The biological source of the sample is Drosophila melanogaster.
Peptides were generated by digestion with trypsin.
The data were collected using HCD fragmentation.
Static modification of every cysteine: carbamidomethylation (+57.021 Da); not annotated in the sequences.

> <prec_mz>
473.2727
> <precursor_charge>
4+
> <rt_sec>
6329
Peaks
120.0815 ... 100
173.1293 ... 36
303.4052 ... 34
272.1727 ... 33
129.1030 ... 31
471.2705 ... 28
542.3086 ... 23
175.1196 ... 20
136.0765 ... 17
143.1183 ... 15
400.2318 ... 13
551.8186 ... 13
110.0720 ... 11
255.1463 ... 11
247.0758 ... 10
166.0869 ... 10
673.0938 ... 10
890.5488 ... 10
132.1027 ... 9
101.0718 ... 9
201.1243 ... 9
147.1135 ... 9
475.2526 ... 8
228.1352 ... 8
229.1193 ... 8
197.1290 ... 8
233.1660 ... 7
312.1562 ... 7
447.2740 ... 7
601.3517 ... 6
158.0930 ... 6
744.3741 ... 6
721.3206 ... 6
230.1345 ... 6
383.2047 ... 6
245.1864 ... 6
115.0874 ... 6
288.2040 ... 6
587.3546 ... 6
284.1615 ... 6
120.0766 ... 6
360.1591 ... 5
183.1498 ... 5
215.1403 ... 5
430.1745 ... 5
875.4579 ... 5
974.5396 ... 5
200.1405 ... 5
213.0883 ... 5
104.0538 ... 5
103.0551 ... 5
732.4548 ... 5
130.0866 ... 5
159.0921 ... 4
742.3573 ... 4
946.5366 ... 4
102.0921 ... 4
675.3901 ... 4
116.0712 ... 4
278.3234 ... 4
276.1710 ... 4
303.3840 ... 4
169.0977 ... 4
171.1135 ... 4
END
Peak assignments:
175.1196 y1
272.1727 y2
400.2318 y3
471.2705 y4
542.3086 y5
890.5488 b8
551.8186 b10²⁺
601.3517 b11²⁺
158.0930 y1-NH3
255.1463 y2-NH3
383.2047 y3-NH3
143.1183 internal GL-CO
171.1135 internal GL
213.0883 internal PD
312.1562 internal PDV
101.0718 Imm-Q
110.0720 Imm-H
120.0815 Imm-F
Putative peptide: KVGLIELHPDVFAAQPR [high, 99%]
Modified residues: none | Calculated monoisotopic mass: 1889.0523 Da | Backbone bonds with an ion: 8 of 16 | Residues the ladder does not order: K1-H8, P9-D10